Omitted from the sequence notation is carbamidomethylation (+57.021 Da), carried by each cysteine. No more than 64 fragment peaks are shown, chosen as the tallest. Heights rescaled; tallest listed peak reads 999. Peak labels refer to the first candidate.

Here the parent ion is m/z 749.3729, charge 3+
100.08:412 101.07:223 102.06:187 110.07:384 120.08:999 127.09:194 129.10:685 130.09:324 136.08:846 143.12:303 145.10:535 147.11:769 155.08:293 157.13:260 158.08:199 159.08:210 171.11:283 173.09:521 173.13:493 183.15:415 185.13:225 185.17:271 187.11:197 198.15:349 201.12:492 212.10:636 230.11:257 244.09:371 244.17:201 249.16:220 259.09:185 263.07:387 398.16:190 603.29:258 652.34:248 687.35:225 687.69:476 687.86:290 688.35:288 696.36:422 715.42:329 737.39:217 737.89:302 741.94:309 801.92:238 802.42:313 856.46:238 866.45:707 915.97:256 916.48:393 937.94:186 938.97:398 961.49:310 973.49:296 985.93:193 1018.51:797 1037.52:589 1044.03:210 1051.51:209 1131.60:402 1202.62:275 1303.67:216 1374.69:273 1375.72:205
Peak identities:
  101.07 Q immonium
  102.06 E immonium
  129.10 y1-H2O
  130.09 y1-NH3
  145.10 a2
  147.11 y1
  155.08 b2-H2O
  173.09 b2
  212.10 b3-H2O
  230.11 b3
  244.09 GAD internal
  398.16 b5-H2O
  652.34 y12 2+
  687.86 y13 2+
  715.42 y6
  737.39 y14 2+
  737.89 y14 2+ 13C
  801.92 y15 2+
  802.42 y15 2+ 13C
  866.45 y16 2+
  915.97 y17 2+
  916.48 y17 2+ 13C
  961.49 y8
  973.49 y18 2+
  1018.51 y9
  1037.52 y20 2+
  1131.60 y10
  1202.62 y11
  1303.67 y12
  1374.69 y13
Best candidate: ATGADVEEVATAIGMDQRIGNK, 99%
Mods: none
Elemental formula: C92H156N28O35S
Theoretical neutral mass: 2245.1009 Da
Precursor mass error: -1.8 ppm
From protein: UDP-glucose 6-dehydrogenase (UGDH, O60701)
Protein positions: 243-264
Organism: Homo sapiens
Precursor neutral mass: 2245.097 Da

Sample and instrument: This sample is of Homo sapiens origin. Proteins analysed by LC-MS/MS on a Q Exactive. Recorded for this sample: method: Q Exactive, LC-MS/MS. The peptide ions were fragmented by HCD.